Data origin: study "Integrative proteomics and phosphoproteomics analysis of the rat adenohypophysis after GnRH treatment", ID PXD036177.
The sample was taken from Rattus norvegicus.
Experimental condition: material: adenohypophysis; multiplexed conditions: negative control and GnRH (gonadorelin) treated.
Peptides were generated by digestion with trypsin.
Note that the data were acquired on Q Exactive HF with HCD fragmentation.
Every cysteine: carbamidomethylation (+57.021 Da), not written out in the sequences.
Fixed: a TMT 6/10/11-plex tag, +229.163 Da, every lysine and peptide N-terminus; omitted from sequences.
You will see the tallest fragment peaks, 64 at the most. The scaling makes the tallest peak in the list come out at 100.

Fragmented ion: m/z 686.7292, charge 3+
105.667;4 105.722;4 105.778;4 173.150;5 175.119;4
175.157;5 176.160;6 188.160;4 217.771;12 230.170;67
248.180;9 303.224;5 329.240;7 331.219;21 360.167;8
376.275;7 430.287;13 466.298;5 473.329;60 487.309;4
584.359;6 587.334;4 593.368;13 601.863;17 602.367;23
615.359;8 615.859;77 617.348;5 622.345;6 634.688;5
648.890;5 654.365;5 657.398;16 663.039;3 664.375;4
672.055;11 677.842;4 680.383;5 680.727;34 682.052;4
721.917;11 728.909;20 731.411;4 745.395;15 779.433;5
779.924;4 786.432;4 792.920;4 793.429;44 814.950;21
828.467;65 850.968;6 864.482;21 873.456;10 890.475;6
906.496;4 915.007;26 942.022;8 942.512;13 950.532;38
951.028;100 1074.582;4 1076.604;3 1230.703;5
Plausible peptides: {"TVGEEQKPEEPK": 0.99}
Modified residues: only the fixed ones; Formula: C82[13C]12H155N18[15N]3O29; Calculated monoisotopic mass: 2057.1613 Da; Explained intensity: 60%; Backbone bonds with an ion: 11 of 11; From protein: A-kinase anchor protein 12 (Akap12, Q5QD51); Location: 646-657; Species: Rattus norvegicus; Order taken from the database: none
Fragment assignments: b(7)(2+) = 615.859; cleaved tag = 230.170; y(5) = 828.467; y(2) = 473.329; b(10)(2+) = 793.429; precursor-18(3+) = 680.727; y(3) = 602.367; b(1) = 331.219; y(10)(2+) = 814.950; y(11)(2+) = 864.482; b(9)(2+) = 728.909; y(7)(2+) = 657.398; b(5) = 745.395; y(6)(2+) = 593.368; b(2) = 430.287; y(8)(2+) = 721.917; b(6) = 873.456; y(1) = 376.275; y(3)-18 = 584.359; y(7)-17(2+) = 648.890; a(1) = 303.224; b(7) = 1230.703; b(3) = 487.309; y(9)(2+) = 786.432; y(4) = 731.411